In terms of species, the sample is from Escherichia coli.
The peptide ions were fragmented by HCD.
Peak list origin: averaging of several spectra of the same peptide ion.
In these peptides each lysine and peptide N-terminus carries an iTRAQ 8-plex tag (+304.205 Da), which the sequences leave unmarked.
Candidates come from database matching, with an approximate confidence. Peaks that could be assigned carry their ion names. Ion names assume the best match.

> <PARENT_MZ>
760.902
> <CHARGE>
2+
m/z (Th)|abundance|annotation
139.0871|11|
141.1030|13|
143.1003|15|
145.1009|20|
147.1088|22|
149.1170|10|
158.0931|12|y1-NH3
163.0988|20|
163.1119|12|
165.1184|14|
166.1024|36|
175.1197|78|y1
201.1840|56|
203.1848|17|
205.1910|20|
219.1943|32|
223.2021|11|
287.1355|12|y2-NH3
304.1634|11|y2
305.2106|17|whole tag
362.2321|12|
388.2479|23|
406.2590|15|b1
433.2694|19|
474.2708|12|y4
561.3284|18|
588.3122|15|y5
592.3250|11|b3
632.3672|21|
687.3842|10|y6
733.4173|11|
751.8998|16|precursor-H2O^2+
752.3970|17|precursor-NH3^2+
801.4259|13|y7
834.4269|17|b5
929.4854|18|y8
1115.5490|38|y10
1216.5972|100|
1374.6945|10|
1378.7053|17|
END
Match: TGEQNVNAVER [99%]
Calculated monoisotopic mass: 1519.7897 Da | Explained intensity: 37% | Bond coverage: 8 of 10 | Taxon: Escherichia coli